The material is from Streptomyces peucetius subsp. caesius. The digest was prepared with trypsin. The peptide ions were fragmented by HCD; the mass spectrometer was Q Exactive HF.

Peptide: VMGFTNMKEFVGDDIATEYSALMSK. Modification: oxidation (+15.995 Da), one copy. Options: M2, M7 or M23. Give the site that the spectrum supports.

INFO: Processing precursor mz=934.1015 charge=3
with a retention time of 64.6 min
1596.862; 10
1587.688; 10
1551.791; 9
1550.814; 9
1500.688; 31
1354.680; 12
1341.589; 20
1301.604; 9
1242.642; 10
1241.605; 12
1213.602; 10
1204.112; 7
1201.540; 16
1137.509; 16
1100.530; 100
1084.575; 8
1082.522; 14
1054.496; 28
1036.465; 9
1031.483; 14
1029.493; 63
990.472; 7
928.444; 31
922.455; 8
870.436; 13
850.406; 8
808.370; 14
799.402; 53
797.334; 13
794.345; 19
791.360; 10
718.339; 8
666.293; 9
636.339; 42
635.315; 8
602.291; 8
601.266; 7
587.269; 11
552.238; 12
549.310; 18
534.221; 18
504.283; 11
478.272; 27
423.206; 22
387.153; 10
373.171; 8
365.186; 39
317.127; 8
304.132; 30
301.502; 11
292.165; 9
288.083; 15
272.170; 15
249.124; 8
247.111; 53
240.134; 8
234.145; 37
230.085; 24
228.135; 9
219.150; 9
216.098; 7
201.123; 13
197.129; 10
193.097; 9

The position is M2, as in VM(ox)GFTNMKEFVGDDIATEYSALMSK. Ion(s) b(2) at 247.111, b(3) at 304.132 and b(6) at 666.293: match for M2, no match for M7. With the modification on M2 there is a fit to b(2) at 247.111, y(9) at 1029.493 and y(10) at 1100.530; with it on M23 there is not.

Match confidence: high, 99%
Marked peaks: 216.098 [TN internal]; 234.145 [y(2)]; 240.134 [b(3)-64]; 247.111 [b(2)]; 249.124 [FT internal]; 288.083 [GDD internal]; 304.132 [b(3)]; 365.186 [y(3)]; 387.153 [VGDD internal]; 478.272 [y(4)]; 504.283 [KEFV internal]; 549.310 [y(5)]; 602.291 [b(6)-64]; 636.339 [y(6)]; 666.293 [b(6)]; 794.345 [b(14)^2]; 797.334 [b(7)]; 799.402 [y(7)]; 928.444 [y(8)]; 990.472 [b(9)-64]; 1029.493 [y(9)]; 1036.465 [b(9)-18]; 1082.522 [y(10)-18]; 1100.530 [y(10)]; 1201.540 [b(10)]; 1213.602 [y(11)]; 1500.688 [y(14)]; 1587.688 [b(14)]